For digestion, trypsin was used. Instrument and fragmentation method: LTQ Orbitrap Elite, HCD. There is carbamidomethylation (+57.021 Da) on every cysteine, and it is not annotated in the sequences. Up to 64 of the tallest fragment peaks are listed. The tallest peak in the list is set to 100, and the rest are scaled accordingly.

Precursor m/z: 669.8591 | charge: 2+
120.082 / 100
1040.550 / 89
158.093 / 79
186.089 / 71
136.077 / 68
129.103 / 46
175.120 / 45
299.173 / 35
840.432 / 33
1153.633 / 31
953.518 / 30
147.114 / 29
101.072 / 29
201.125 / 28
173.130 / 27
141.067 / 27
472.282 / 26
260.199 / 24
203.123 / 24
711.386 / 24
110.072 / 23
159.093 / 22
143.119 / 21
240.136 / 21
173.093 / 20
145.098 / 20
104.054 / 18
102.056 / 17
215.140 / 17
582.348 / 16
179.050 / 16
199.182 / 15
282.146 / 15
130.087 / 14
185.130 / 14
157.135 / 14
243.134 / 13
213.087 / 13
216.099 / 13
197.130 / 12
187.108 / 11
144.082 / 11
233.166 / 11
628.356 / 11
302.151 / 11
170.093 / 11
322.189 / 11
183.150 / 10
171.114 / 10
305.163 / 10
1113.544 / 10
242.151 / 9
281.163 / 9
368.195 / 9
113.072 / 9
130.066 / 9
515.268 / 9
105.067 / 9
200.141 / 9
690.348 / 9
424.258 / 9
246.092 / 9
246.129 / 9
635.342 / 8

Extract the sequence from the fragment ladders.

The precursor appears at m/z 669.8591 with charge 2+; its neutral mass is 1337.704 Da.

y fragments, read from the C-terminus, starting with one water and one proton (19.018):
y1 175.120: +156.102 = R
y2 322.189: +147.069 = F
y4 582.348: +260.159 = possibly F + L/I
y5 711.386: +129.038 = E
y6 840.432: +129.046 = E
y7 953.518: +113.086 = L/I
y8 1040.550: +87.032 = S
y9 1153.633: +113.083 = L/I
Step from the last y ion to MH+: 185.08 = possibly A + N, or G + Q

b series, reading in from the N-terminus, initial value a proton (1.007):
b2 186.089: +185.082 = possibly A + N, or G + Q
b3 299.173: +113.084 = L/I

These steps get as far as <185.082>LSLEE<260.159>FR, leaving the gaps open. Each L may be isoleucine.

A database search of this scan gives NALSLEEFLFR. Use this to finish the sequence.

185.082 Da is NA, whose residues add up to 185.080.
260.159 Da is FL, whose residues add up to 260.152.
Its calculated mass is 1337.698 Da, and the precursor gives 1337.704.

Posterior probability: 0.99
Interpreted peaks: E immonium at 102.056 | F immonium at 120.082 | AL-CO internal at 157.135 | a2 at 158.093 | LS-CO internal at 173.130 | y1 at 175.120 | AL internal at 185.130 | b2 at 186.089 | LS internal at 201.125 | LE-CO internal at 215.140 | LE internal at 243.134 | b3-H2O at 281.163 | b3-NH3 at 282.146 | b3 at 299.173 | y2-NH3 at 305.163 | y2 at 322.189 | b4-H2O at 368.195 | y4 at 582.348 | y5 at 711.386 | y6 at 840.432 | y7 at 953.518 | y8 at 1040.550 | y9 at 1153.633